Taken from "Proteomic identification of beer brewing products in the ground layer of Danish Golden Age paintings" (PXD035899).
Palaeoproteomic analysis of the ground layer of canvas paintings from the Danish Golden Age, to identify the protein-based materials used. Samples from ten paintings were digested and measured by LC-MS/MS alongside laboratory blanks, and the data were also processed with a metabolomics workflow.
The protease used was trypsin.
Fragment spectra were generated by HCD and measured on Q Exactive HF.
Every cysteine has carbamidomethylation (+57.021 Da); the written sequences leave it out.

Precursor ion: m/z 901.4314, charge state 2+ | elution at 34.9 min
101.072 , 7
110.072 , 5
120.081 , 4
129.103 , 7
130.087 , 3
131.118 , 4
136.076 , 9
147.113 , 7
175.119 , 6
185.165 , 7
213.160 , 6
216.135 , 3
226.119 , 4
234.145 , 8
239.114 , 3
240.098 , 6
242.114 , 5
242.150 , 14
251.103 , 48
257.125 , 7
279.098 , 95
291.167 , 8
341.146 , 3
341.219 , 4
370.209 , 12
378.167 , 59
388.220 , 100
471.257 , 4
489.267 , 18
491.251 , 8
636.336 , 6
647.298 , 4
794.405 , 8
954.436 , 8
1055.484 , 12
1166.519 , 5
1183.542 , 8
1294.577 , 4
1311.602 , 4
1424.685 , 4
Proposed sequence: DYVLQQTCGTFTPGSK
How sure: high
Modifications: only the fixed ones
Molecular formula: C78H120N20O27S
Calculated mass: 1800.8352 Da
Share of listed intensity explained: 94%
Bond coverage: 13 of 15
Neutral mass: 1800.848 Da
Annotation:
* 101.072 = immonium Q
* 120.081 = immonium F
* 129.103 = y1-H2O
* 130.087 = y1-NH3
* 136.076 = immonium Y
* 147.113 = y1
* 185.165 = int VL-CO
* 213.160 = int VL
* 216.135 = y2-H2O
* 234.145 = y2
* 242.114 = int PGS
* 242.150 = int LQ
* 251.103 = a2
* 257.125 = int QQ
* 279.098 = b2
* 291.167 = y3
* 341.219 = int VLQ
* 370.209 = y4-H2O
* 378.167 = b3
* 388.220 = y4
* 471.257 = y5-H2O
* 489.267 = y5
* 491.251 = b4
* 636.336 = y6
* 647.298 = y12-H2O++
* 794.405 = y8
* 954.436 = y9
* 1055.484 = y10
* 1166.519 = b10
* 1183.542 = y11
* 1294.577 = y12-NH3
* 1311.602 = y12
* 1424.685 = y13